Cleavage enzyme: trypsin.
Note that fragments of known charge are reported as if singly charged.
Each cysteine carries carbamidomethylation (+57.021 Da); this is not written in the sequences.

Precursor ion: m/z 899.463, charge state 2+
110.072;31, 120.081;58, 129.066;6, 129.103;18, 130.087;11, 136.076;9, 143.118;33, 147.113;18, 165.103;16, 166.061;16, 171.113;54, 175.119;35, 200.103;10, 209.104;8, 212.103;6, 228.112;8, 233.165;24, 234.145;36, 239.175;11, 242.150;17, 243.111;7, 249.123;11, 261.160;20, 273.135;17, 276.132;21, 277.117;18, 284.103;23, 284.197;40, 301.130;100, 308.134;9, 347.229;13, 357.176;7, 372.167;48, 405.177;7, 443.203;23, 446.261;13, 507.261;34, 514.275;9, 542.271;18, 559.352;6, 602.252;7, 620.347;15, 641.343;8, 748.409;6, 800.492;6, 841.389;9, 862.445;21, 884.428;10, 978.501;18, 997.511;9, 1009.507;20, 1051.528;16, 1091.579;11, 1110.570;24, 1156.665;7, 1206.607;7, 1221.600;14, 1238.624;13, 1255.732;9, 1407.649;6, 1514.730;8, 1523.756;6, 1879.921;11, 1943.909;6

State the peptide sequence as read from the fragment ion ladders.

The 2+ precursor at m/z 899.463 corresponds to a neutral mass of 1796.911 Da.

y ions: C-terminus first, starting mass water plus a proton (19.018):
y1 147.113: +128.095 = K
y2 234.145: +87.032 = S
y3 347.229: +113.084 = L/I
y4 507.261: +160.032 = C(+57.02)
y5 620.347: +113.086 = L/I
y6 748.409: +128.062 = Q
y7 862.445: +114.036 = N
y8 1009.507: +147.062 = F
y9 1110.570: +101.063 = T
y10 1238.624: +128.054 = Q
y12 1514.730: +276.106 = a gap consistent with E + F
Taking the last y ion from MH+ leaves 283.19 = residues left unassigned

b ladder, read from the N-terminal end, beginning with a proton (1.007):
b2 171.113: +170.106 = a gap consistent with A + V, or G + L/I
b3 284.197: +113.084 = L/I

Partial sequence: [gap 170.106]L[gap 276.106]QTFNQLCLSK. Read L as L or I.

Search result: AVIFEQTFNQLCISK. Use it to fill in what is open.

The gap of 170.106 is AV, calculated 170.106.
The gap of 276.106 is FE, calculated 276.111.
Its calculated mass is 1796.913 Da, and the precursor gives 1796.911.

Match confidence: 0.99
Ions assigned: y1+ 147.113 | y2+ 234.145 | y3+ 347.229 | y4+ 507.261 | y5+ 620.347 | y6+ 748.409 | y7+ 862.445 | y8+ 1009.507 | y9+ 1110.570 | y10+ 1238.624 | y12+ 1514.730 | b2+ 171.113 | b3+ 284.197 | y1-H2O+ 129.103 | y1-NH3+ 130.087 | y10-NH3+ 1221.600 | a2+ 143.118 | FEQ internal 405.177 | imm(F) 120.081